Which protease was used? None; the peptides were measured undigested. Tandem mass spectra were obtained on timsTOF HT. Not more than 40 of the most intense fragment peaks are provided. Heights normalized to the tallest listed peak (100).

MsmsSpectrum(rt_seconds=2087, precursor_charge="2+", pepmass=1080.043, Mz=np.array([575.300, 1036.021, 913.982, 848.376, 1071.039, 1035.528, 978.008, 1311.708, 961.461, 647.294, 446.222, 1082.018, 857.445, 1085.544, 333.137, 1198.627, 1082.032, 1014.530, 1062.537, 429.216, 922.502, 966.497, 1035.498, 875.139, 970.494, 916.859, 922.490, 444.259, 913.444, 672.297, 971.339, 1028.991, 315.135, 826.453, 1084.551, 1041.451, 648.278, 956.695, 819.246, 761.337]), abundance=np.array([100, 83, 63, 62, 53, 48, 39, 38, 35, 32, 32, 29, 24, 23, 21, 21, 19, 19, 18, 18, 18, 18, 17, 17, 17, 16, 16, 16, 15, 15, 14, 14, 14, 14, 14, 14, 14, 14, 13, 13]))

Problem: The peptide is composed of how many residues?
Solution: 20 residues.

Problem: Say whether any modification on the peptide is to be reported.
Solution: No reportable modification.

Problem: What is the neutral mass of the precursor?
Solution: From (m/z − 1.00728) × 2 we get 2158.071 Da.

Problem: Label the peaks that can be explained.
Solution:
315.135 → y3-H2O
333.137 → y3
444.259 → int PAFK
446.222 → y4
575.300 → b5
647.294 → y6
761.337 → y7
848.376 → y8
857.445 → b16²⁺
913.982 → b17²⁺
961.461 → y9
978.008 → b18²⁺
1014.530 → y19²⁺
1035.528 → b19²⁺
1036.021 → b19²⁺ 13C
1071.039 → p-H2O²⁺
1085.544 → b10
1198.627 → b11
1311.708 → b12

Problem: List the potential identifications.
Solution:
* MPAFKPGEQVLLSNSNLQDA, probability 0.99